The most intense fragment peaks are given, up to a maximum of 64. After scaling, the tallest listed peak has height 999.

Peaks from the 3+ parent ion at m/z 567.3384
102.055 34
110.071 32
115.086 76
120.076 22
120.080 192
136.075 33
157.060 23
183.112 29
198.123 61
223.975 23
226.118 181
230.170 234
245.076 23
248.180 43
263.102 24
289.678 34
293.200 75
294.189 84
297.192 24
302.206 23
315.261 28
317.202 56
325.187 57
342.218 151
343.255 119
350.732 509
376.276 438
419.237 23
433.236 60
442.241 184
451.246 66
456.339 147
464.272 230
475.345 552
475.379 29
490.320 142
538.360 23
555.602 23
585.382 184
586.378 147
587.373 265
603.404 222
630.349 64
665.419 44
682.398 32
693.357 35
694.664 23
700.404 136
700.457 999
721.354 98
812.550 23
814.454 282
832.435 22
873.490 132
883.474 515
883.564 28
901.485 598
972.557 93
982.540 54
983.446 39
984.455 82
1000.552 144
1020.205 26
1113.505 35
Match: (tmt)-ILEDNSVPQVK(tmt) (prob. 0.99)
Mods: a TMT 6/10/11-plex tag on the N-terminus and a TMT 6/10/11-plex tag on K11
Formula: C70[13C]8H132N16[15N]2O23
Mass error: +0.7 ppm
Explained intensity: 72%
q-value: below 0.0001
Source protein: Pyruvate dehydrogenase E1 component subunit beta (PDHB, A0ABI7YSZ8)
Protein's organism: Felis catus
Stretches of unproven order: none
Annotated peaks: y1 376.28 | y2 475.35 | y3 603.40 | y3^2 302.21 | y4 700.46 | y4^2 350.73 | b1 343.26 | b2 456.34 | b3 585.38 | b4 700.40 | b5 814.45 | b6 901.49 | b7 1000.55 | y3-NH3 586.38 | y4-NH3^2 342.22 | b4-H2O 682.40 | b6-H2O 883.47 | b7-H2O 982.54 | a1 315.26 | a6 873.49 | a7 972.56 | internal PQ-CO 198.12 | internal PQ 226.12 | internal ED 245.08 | internal VPQ 325.19 | immonium E 102.06 | tag ion 230.17

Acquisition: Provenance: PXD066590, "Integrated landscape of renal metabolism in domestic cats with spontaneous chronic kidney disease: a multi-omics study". The sample was obtained from Felis catus. Sample conditions: material: kidney cortex. Digestion protease: trypsin. Recorded on Orbitrap Fusion Lumos.